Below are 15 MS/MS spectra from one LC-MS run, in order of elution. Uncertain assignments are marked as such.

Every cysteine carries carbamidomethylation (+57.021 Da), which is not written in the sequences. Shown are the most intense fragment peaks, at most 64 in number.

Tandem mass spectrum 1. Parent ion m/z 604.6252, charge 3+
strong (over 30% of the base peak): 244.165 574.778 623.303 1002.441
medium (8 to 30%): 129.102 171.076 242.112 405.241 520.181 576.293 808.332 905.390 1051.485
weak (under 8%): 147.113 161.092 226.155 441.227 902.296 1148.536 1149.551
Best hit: TSASFAPPPGGASHWDPK selected as M+2, very likely
Fragment ions:
129.102	y1-H2O+
147.113	y1+
161.092	a2+
171.076	b2-H2O+
226.155	y2-H2O+
242.112	b3-H2O+
244.165	y2+
574.778	y11++
623.303	y12++
1051.485	y10+
1148.536	y11+

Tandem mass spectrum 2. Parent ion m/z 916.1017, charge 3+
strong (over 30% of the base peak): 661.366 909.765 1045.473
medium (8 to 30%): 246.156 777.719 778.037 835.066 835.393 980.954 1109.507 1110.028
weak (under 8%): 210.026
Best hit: ELGDLKENAEYHAAREEQGMVEAR selected as M+1, toss-up
Fragment ions:
246.156	y2+
909.765	p-H2O+++
980.954	y17++
1045.473	y18++
1109.507	y19++

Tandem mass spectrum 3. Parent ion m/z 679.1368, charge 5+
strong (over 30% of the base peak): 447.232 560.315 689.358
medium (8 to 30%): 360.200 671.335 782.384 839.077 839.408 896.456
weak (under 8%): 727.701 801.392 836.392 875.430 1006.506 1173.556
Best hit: AVPNKISISGHTDAKPYSGTGDFGNWELSANR selected as M+2, long shot; AVPNKVSISGHTDAKPYAGTGEYGNWELSANR selected as M+2, long shot
Fragment ions, assuming the first:
360.200	y3+
447.232	y4+
560.315	y5+
689.358	y6+
839.077	b25+++
839.408	b25+++ 13C
875.430	y7+

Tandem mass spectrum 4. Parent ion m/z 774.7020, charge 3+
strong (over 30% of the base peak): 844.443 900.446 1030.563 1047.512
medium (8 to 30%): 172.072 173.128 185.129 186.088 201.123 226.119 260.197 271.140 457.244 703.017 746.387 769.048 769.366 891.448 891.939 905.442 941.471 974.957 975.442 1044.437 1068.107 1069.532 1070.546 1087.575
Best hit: NGVTHGDFTDTKFGSALDFYK selected as M+2, very likely
Fragment ions:
172.072	b2+
173.128	VT-CO internal
185.129	AL internal
201.123	VT internal
271.140	b3+
457.244	y3+
900.446	y8+
974.957	y17++
1044.437	b10+
1047.512	y9+

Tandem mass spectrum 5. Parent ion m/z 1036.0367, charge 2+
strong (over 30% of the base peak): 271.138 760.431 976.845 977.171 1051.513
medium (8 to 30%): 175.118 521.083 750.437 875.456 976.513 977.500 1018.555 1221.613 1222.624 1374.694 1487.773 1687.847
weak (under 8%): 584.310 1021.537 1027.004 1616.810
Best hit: AQALAEIEQELN[Deamidated]SAKDALR, very likely
Fragment ions:
175.118	y1+
271.138	b3+
584.310	b6+
760.431	y7+
875.456	y8+
1374.694	y12+
1487.773	y13+
1616.810	y14+
1687.847	y15+

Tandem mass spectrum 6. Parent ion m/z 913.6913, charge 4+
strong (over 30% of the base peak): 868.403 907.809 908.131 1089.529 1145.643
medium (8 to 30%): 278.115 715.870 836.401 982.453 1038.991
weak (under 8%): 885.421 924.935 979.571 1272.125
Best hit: EVDGVKQEPFENVTIDIPEESQGKVM[Oxidation]EEMGLR selected as M+3, toss-up; EVDGVKQEPFENVTIDIPEESQGKVMEEM[Oxidation]GLR selected as M+3, long shot
Fragment ions, assuming the first:
836.401	y15-CH4SO++
868.403	y15++
885.421	b8+
924.935	y16++
982.453	y17++
1038.991	y18++
1089.529	y19++

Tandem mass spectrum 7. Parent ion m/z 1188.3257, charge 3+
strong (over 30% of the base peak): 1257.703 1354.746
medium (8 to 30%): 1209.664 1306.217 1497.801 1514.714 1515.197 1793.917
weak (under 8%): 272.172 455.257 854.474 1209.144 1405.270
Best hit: AQAALLGQTPPPPPPVIKPAATTQYFLQAGSFRK selected as M+1, toss-up
Fragment ions:
455.257	b5+
854.474	b9+
1257.703	y23++
1306.217	y24++
1354.746	y25++
1405.270	y26++
1497.801	y28++

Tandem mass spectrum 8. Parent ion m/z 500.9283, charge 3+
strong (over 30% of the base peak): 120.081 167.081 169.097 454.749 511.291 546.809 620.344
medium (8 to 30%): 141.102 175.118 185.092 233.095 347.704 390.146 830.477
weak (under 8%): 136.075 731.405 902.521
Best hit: EMFAIVDRYLSR selected as M+1, near certain
Fragment ions:
120.081	immonium F
136.075	immonium Y
175.118	y1+
233.095	a2+
347.704	y5++
390.146	b3-H2O+
454.749	y7++
511.291	y8++
546.809	y9++
620.344	y10++

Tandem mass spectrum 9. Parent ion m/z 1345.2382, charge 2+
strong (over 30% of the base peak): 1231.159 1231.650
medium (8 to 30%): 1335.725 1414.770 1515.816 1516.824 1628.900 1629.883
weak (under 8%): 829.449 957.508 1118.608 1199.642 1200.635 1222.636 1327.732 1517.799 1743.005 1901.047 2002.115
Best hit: LLPESFTGTLITSKEIQGLELNAGR selected as M+2, very likely
Fragment ions:
829.449	y8+
957.508	y9+
1199.642	y11+
1200.635	y11+ 13C
1222.636	y23-NH3++
1231.159	y23++
1327.732	y12+
1335.725	p-NH3++
1414.770	y13+
1515.816	y14+
1516.824	y14+ 13C
1628.900	y15+

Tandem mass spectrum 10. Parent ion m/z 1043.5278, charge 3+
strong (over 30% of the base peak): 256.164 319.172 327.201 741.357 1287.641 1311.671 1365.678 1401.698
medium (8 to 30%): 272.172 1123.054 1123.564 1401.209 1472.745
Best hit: ALAAAGVTEVVINHAWLGQQIEDHLGDGSR selected as M+1, long shot; ALAAAGVTEVVIN[Deamidated]HAWLGQQIEDHLGDGSR, long shot
Fragment ions, assuming the first:
256.164	b3+
319.172	y3+
327.201	b4+
741.357	y7+
1123.054	y20++
1123.564	y20++ 13C
1287.641	y23++
1365.678	y25++
1401.209	y26++

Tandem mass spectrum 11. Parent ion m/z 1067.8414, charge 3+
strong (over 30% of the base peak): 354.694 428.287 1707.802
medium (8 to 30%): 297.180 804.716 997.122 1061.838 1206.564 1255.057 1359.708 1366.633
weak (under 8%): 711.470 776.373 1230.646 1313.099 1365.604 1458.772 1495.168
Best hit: VLAEYVDETGSEWGRELSENLDDYVRR selected as M+1, long shot; VLAEYVDETGSEWGRELSEN[Deamidated]LDDYVRR, long shot
Fragment ions, assuming the first:
297.180	y4++
354.694	y5++
1061.838	p-NH3+++
1255.057	y21-NH3++
1313.099	y22++

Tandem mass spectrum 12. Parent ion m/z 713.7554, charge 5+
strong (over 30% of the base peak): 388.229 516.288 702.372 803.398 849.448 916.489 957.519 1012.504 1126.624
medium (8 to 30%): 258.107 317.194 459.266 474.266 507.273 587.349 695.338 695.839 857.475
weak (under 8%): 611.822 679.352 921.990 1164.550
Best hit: AADLDEAQAQEALKAAENALNLKGADFDYGAAAAR selected as M+2, toss-up
Fragment ions:
258.107	b3+
317.194	y3+
388.229	y4+
459.266	y5+
516.288	y6+
679.352	y7+
1012.504	b20++

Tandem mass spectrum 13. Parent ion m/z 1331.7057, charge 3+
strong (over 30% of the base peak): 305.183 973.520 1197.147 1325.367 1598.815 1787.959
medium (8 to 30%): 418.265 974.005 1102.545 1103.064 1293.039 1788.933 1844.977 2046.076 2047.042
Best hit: DALIRDKISTGNWQPHLGNSPSLFVNAATWGLLLTGK selected as M+2, long shot; DALIRDKISTGN[Deamidated]WQPHLGNSPSLFVNAATWGLLLTGK selected as M+1, long shot
Fragment ions, assuming the first:
305.183	y3+
418.265	y4+
973.520	b17++
1102.545	b20++
1197.147	y23++
1325.367	p-NH3+++
1598.815	b14+
2046.076	y20+

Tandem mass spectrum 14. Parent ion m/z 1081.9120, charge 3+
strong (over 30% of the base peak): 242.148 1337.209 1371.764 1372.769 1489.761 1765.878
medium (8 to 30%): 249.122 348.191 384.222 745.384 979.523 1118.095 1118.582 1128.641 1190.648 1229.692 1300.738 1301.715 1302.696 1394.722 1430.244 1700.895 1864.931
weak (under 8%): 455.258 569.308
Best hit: AALQANPDLLGLSLVFEPNALDNKDSLFAGK selected as M+2, likely; AALQAN[Deamidated]PDLLGLSLVFEPNALDNKDSLFAGK selected as M+1, long shot
Fragment ions, assuming the first:
242.148	LQ internal
348.191	SLF internal
384.222	b4+
455.258	b5+
569.308	b6+
745.384	y14++
979.523	y9+
1118.095	y21++
1337.209	y25++
1489.761	y14+
1765.878	y16+
1864.931	y17+

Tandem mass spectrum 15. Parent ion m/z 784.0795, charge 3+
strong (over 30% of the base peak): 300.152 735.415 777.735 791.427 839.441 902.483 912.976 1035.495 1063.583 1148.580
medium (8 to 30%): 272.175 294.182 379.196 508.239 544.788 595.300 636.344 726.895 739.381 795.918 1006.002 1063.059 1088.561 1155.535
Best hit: QPLGEFSLEGDLSQIVGRFEK selected as M+1, very likely
Fragment ions:
300.152	LGE internal
379.196	b4-NH3+
508.239	b5-NH3+
636.344	y5+
735.415	y6+
739.381	y13++
777.735	p-H2O+++
795.918	y14++
839.441	y15++
912.976	y16++
1006.002	y18++
1063.583	y9+
1155.535	b11-H2O+

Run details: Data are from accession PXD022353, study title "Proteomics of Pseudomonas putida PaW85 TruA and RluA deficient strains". Sample organism: Pseudomonas putida KT2440. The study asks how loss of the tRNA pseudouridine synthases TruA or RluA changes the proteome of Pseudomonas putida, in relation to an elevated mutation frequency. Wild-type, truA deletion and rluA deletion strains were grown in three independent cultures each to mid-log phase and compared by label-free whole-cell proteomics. The sample: strain: PaW85 (KT2440 isogenic); material: whole cells; genotype: truA deletion; medium: M9 glucose + casamino acids; time: mid-log phase. Proteins were cut into peptides with trypsin. The instrument used was LTQ Orbitrap XL.